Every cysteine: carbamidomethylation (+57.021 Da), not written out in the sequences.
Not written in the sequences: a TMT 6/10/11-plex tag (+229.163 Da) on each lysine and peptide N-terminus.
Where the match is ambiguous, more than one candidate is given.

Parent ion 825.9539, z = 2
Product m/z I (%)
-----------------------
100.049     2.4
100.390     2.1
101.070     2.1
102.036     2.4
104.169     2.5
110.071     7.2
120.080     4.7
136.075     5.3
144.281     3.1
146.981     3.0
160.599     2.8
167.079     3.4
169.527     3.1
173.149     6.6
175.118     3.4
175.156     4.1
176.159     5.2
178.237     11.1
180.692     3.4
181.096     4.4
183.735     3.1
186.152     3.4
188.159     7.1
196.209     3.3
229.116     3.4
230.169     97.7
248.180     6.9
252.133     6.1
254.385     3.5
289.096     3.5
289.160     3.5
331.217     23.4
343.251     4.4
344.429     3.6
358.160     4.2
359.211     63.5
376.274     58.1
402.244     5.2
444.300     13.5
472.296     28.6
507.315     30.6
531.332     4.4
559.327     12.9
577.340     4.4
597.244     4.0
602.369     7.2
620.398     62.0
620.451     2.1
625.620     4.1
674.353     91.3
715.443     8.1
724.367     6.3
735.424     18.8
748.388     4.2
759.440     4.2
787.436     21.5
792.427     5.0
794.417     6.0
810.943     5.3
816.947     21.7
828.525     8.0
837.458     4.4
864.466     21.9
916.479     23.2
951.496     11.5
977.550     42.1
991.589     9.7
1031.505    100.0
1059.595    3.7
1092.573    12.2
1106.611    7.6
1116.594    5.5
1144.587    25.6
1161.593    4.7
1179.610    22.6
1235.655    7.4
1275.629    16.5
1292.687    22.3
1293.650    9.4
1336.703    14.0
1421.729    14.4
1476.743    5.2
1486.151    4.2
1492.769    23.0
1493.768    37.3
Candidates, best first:
- ELSDLEDLMK, 99%
Modified residues: only the fixed ones
Chemical formula: C66[13C]8H125N13[15N]2O24S
Theoretical neutral mass: 1649.8952 Da
Bond coverage: 9 of 9
Measured neutral mass: 1649.893 Da
Peaks accounted for:
- y1, 376.274
- y2, 507.315
- y3, 620.398
- y4, 735.424
- y5, 864.466
- y6, 977.550
- y7, 1092.573
- y8, 1179.610
- y9, 1292.687
- b1, 359.211
- b2, 472.296
- b3, 559.327
- b4, 674.353
- b5, 787.436
- b6, 916.479
- b7, 1031.505
- b8, 1144.587
- b9, 1275.629
- y8-H2O, 1161.593
- a1, 331.217
- a2, 444.300
- a3, 531.332
- a5, 759.440
- a8, 1116.594
- prec-H2O²⁺, 816.947
- int DL, 229.116
- int DLE, 358.160
- whole tag, 230.169

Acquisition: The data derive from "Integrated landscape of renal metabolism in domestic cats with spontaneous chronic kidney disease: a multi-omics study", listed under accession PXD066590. Sample organism: Felis catus. Sample conditions: material: kidney cortex. Enzyme used for proteolysis: trypsin. What were the spectra measured on? Orbitrap Fusion Lumos.